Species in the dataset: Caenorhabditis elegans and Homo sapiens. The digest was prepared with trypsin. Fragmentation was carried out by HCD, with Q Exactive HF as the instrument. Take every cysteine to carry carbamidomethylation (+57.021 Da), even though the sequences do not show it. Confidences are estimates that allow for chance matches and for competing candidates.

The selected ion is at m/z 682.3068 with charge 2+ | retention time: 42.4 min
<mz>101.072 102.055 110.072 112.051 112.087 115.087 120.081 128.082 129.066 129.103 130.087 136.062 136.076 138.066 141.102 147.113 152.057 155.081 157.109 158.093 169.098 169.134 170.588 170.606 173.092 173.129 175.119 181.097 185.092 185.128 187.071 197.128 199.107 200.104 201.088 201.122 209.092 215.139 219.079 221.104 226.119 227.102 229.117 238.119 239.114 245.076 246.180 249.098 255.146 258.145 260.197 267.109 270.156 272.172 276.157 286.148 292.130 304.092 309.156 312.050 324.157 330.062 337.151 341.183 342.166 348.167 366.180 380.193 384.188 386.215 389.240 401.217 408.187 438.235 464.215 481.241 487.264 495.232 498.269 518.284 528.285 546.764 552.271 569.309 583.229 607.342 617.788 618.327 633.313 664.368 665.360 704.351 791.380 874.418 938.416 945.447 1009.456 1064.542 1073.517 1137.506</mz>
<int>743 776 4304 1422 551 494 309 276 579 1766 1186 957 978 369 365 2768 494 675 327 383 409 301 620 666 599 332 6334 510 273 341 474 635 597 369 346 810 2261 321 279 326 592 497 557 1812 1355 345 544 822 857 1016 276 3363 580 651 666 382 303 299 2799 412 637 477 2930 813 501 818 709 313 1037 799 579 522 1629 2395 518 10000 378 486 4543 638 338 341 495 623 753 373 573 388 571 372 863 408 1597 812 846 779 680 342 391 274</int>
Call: EPGAAM[Oxidation]SADELEK
Match confidence: 99%
Molecular formula: C55H90N14O24S | Theoretical neutral mass: 1362.5973 Da | Mass error: +1.3 ppm | Explained intensity: 25% | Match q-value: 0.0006 | Source protein: mRNA-decapping enzyme 1 (dcap-1, Q9N363) | Organism: Caenorhabditis elegans
Fragment ions: 102.055 is a1, 129.103 is y1-H2O, 130.087 is y1-NH3, 147.113 is y1, 199.107 is a2, 200.104 is int GAA, 209.092 is b2-H2O, 226.119 is int PGA, 227.102 is b2, 258.145 is y2-H2O, 276.157 is y2, 337.151 is b4-H2O, 389.240 is y3, 408.187 is b5-H2O, 518.284 is y4, 617.788 is y12 2+, 633.313 is y5, 704.351 is y6, 791.380 is y7, 874.418 is y8-CH4SO, 938.416 is y8, 1009.456 is y9, 1073.517 is y11-CH4SO, 1137.506 is y11